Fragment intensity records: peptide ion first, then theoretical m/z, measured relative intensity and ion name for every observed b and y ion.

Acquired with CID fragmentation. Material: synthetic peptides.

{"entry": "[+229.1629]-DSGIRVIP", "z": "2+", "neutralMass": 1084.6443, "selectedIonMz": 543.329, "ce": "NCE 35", "ions": {"345.197": [150, "b1"], "371.235": [10, "y7^2"], "379.722": [350, "b5^2"], "429.256": [350, "b6^2"], "432.229": [20, "b2"], "484.324": [10, "y4"], "485.798": [1000, "b7^2"], "489.251": [60, "b3"], "602.335": [60, "b4"], "654.430": [30, "y6"], "741.462": [320, "y7"], "857.504": [30, "b6"], "970.588": [30, "b7"]}}

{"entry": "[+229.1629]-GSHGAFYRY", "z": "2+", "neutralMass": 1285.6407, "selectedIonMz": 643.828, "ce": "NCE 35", "ions": {"284.656": [60, "b4^2"], "287.192": [30, "b1"], "320.174": [120, "b5^2"], "338.182": [30, "y2"], "374.224": [60, "b2"], "393.708": [210, "b6^2"], "457.219": [10, "y7^2"], "475.240": [80, "b7^2"], "500.735": [30, "y8^2"], "501.246": [40, "y3"], "511.283": [110, "b3"], "553.291": [1000, "b8^2"], "568.304": [70, "b4"], "719.351": [20, "y5"], "776.373": [120, "y6"], "786.410": [150, "b6"], "913.432": [60, "y7"], "949.473": [70, "b7"], "1000.464": [40, "y8"]}}

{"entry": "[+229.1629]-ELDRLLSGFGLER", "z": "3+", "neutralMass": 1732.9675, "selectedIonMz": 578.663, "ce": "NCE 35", "ions": {"175.119": [90, "y1"], "359.213": [60, "b1"], "372.216": [170, "b4^2"], "417.246": [10, "y3"], "428.758": [30, "b5^2"], "472.297": [50, "b2"], "474.267": [70, "y4"], "485.300": [50, "b6^2"], "528.816": [30, "b7^2"], "557.327": [70, "b8^2"], "574.333": [20, "y10^2"], "587.324": [280, "b3"], "621.336": [40, "y5"], "630.861": [80, "b9^2"], "631.846": [20, "y11^2"], "659.372": [400, "b10^2"], "678.357": [130, "y6"], "688.388": [150, "y12^2"], "715.914": [390, "b11^2"], "743.425": [10, "b4"], "765.389": [250, "y7"], "780.435": [1000, "b12^2"], "878.473": [90, "y8"], "991.557": [120, "y9"]}}

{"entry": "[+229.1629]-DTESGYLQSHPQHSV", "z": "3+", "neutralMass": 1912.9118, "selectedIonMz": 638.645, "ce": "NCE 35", "ions": {"205.118": [38, "y2"], "342.177": [58, "y3"], "345.197": [135, "b1"], "352.677": [38, "y6^2"], "470.236": [19, "y4"], "516.765": [38, "y9^2"], "567.289": [308, "y5"], "575.287": [96, "b3"], "626.807": [558, "y11^2"], "662.319": [38, "b4"], "670.323": [77, "y12^2"], "674.323": [308, "b10^2"], "704.347": [96, "y6"], "719.341": [269, "b5"], "722.849": [38, "b11^2"], "785.368": [115, "y14^2"], "786.878": [596, "b12^2"], "791.379": [173, "y7"], "855.408": [1000, "b13^2"], "882.404": [519, "b6"], "898.924": [96, "b14^2"], "919.438": [58, "y8"], "995.488": [115, "b7"], "1032.522": [58, "y9"], "1123.547": [96, "b8"], "1210.579": [96, "b9"]}}

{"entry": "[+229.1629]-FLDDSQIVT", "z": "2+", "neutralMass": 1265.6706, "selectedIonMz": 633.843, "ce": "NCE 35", "ions": {"219.134": [222, "y2"], "605.350": [111, "b3"], "935.467": [444, "b6"], "1048.551": [1000, "b7"]}}

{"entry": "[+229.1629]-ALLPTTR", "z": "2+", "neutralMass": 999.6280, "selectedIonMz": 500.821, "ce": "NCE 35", "ions": {"175.119": [200, "y1"], "276.167": [30, "y2"], "301.207": [210, "b1"], "414.291": [450, "b2"], "474.267": [330, "y4"], "527.375": [1000, "b3"], "587.351": [180, "y5"], "624.428": [30, "b4"], "700.435": [290, "y6"], "725.476": [250, "b5"], "826.524": [190, "b6"]}}

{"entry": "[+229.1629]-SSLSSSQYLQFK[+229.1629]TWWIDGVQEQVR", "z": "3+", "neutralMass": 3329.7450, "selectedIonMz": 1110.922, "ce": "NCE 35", "ions": {"402.246": [20, "y3"], "404.234": [20, "b2"], "517.318": [20, "b3"], "531.289": [10, "y4"], "604.350": [30, "b4"], "659.347": [40, "y5"], "691.382": [30, "b5"], "758.416": [20, "y6"], "778.414": [30, "b6"], "815.437": [800, "y7"], "906.473": [60, "b7"], "908.006": [240, "b12^2"], "930.464": [130, "y8"], "937.510": [70, "y13^2"], "958.530": [160, "b13^2"], "1011.044": [70, "y14^2"], "1043.548": [150, "y9"], "1051.570": [180, "b14^2"], "1069.536": [130, "b8"], "1075.073": [130, "y15^2"], "1131.615": [40, "y16^2"], "1144.609": [160, "b15^2"], "1182.620": [70, "b9"], "1201.151": [160, "b16^2"], "1213.147": [30, "y17^2"], "1229.627": [150, "y10"], "1258.665": [1000, "b17^2"], "1277.176": [30, "y18^2"], "1287.176": [40, "b18^2"], "1310.679": [70, "b10"], "1320.692": [50, "y19^2"], "1336.710": [50, "b19^2"], "1364.208": [60, "y20^2"], "1400.739": [60, "b20^2"], "1407.724": [90, "y21^2"], "1415.707": [110, "y11"], "1457.747": [40, "b11"], "1464.266": [50, "y22^2"], "1465.260": [70, "b21^2"], "1507.782": [80, "y23^2"], "1516.754": [120, "y12"], "1529.290": [20, "b22^2"], "1578.824": [130, "b23^2"], "1815.005": [10, "b12"], "1874.012": [20, "y13"]}}

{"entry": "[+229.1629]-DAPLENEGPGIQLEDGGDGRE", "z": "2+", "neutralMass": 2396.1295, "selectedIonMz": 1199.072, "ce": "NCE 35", "ions": {"345.197": [130, "b1"], "361.183": [260, "y3"], "416.234": [160, "b2"], "476.210": [10, "y4"], "513.287": [50, "b3"], "533.231": [20, "y5"], "590.253": [1000, "y6"], "626.371": [140, "b4"], "705.280": [170, "y7"], "755.414": [330, "b5"], "834.322": [90, "y8"], "869.457": [220, "b6"], "947.406": [150, "y9"], "991.458": [40, "y19^2"], "998.499": [620, "b7"], "1026.977": [20, "y20^2"], "1055.521": [280, "b8"], "1075.465": [140, "y10"], "1125.545": [230, "b20^2"], "1152.573": [20, "b9"], "1188.549": [10, "y11"], "1209.595": [80, "b10"], "1245.571": [60, "y12"], "1322.679": [250, "b11"], "1342.623": [240, "y13"], "1399.645": [620, "y14"], "1450.738": [150, "b12"], "1528.687": [90, "y15"], "1563.822": [80, "b13"], "1642.730": [250, "y16"], "1692.864": [170, "b14"], "1771.773": [50, "y17"], "1807.891": [770, "b15"], "1864.913": [20, "b16"], "1884.857": [20, "y18"], "1921.934": [20, "b17"], "1981.910": [230, "y19"]}}

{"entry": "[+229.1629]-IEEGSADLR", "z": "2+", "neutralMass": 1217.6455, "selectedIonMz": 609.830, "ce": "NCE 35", "ions": {"175.119": [10, "y1"], "288.203": [720, "y2"], "343.254": [20, "b1"], "472.297": [30, "b2"], "618.321": [30, "y6"], "747.363": [20, "y7"], "816.430": [10, "b6"], "876.406": [30, "y8"], "931.457": [1000, "b7"], "1044.541": [20, "b8"]}}

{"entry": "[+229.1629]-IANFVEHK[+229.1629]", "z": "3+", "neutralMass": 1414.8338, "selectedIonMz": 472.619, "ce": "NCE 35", "ions": {"257.171": [770, "y2^2"], "321.692": [140, "y3^2"], "343.254": [30, "b1"], "371.226": [100, "y4^2"], "376.276": [860, "y1"], "414.291": [40, "b2"], "444.761": [40, "y5^2"], "501.782": [10, "y6^2"], "513.335": [870, "y2"], "520.790": [230, "b7^2"], "528.334": [520, "b3"], "537.301": [30, "y7^2"], "642.377": [710, "y3"], "675.403": [1000, "b4"], "741.446": [40, "y4"], "774.471": [340, "b5"], "903.514": [410, "b6"]}}

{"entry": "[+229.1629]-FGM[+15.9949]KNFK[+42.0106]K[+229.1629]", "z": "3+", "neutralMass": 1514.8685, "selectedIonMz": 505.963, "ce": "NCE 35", "ions": {"273.694": [50, "y2^2"], "347.228": [210, "y3^2"], "355.199": [110, "b4^2"], "376.276": [770, "y1"], "377.239": [160, "b1"], "404.250": [240, "y4^2"], "412.220": [150, "b5^2"], "434.260": [10, "b2"], "468.297": [40, "y5^2"], "485.755": [580, "b6^2"], "541.815": [20, "y6^2"], "546.381": [1000, "y2"], "570.807": [270, "b7^2"], "581.295": [20, "b3"], "693.450": [190, "y3"], "709.390": [70, "b4"], "807.493": [110, "y4"], "823.433": [60, "b5"], "970.502": [40, "b6"]}}

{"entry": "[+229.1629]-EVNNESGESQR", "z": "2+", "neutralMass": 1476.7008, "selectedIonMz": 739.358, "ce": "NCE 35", "ions": {"303.178": [70, "y2"], "332.156": [40, "y6^2"], "359.213": [490, "b1"], "390.210": [650, "y3"], "458.281": [140, "b2"], "519.252": [50, "y4"], "572.324": [260, "b3"], "576.274": [190, "y5"], "663.306": [840, "y6"], "686.367": [350, "b4"], "792.348": [230, "y7"], "815.410": [680, "b5"], "902.442": [270, "b6"], "906.391": [220, "y8"], "959.463": [120, "b7"], "1020.434": [380, "y9"], "1088.506": [1000, "b8"], "1119.503": [820, "y10"], "1175.538": [310, "b9"], "1303.596": [260, "b10"]}}

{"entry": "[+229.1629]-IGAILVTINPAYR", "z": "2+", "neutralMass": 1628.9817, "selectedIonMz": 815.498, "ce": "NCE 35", "ions": {"338.182": [10, "y2"], "343.254": [210, "b1"], "400.276": [270, "b2"], "409.219": [10, "y3"], "471.313": [640, "b3"], "506.272": [210, "y4"], "584.397": [770, "b4"], "620.315": [250, "y5"], "697.481": [800, "b5"], "733.399": [190, "y6"], "796.549": [590, "b6"], "834.447": [690, "y7"], "897.597": [280, "b7"], "933.515": [690, "y8"], "1010.681": [90, "b8"], "1046.599": [1000, "y9"], "1124.724": [390, "b9"], "1159.683": [470, "y10"], "1230.720": [170, "y11"], "1287.742": [890, "y12"], "1292.814": [40, "b11"], "1455.877": [50, "b12"]}}

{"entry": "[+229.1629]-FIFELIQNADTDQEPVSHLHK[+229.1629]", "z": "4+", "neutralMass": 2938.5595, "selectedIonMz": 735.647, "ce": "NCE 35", "ions": {"349.548": [20, "y7^3"], "376.276": [143, "y1"], "377.239": [82, "b1"], "473.591": [61, "y10^3"], "475.293": [61, "y6^2"], "490.323": [102, "b2"], "507.274": [41, "y11^3"], "513.335": [61, "y2"], "523.819": [286, "y7^2"], "545.616": [41, "y12^3"], "569.295": [61, "y13^3"], "588.340": [122, "y8^2"], "607.309": [204, "y14^3"], "626.419": [20, "y3"], "637.391": [61, "b3"], "649.996": [306, "y15^3"], "652.370": [102, "y9^2"], "687.690": [122, "y16^3"], "709.883": [347, "y10^2"], "725.385": [61, "y17^3"], "760.407": [408, "y11^2"], "763.478": [20, "y4"], "766.434": [265, "b4"], "768.399": [41, "y18^3"], "817.920": [1000, "y12^2"], "850.510": [20, "y5"], "853.439": [449, "y13^2"], "855.117": [122, "y20^3"], "879.518": [469, "b5"], "910.460": [612, "y14^2"], "949.578": [20, "y6"], "974.490": [204, "y15^2"], "992.602": [347, "b6"], "1031.032": [20, "y16^2"], "1046.631": [20, "y7"], "1120.660": [82, "b7"]}}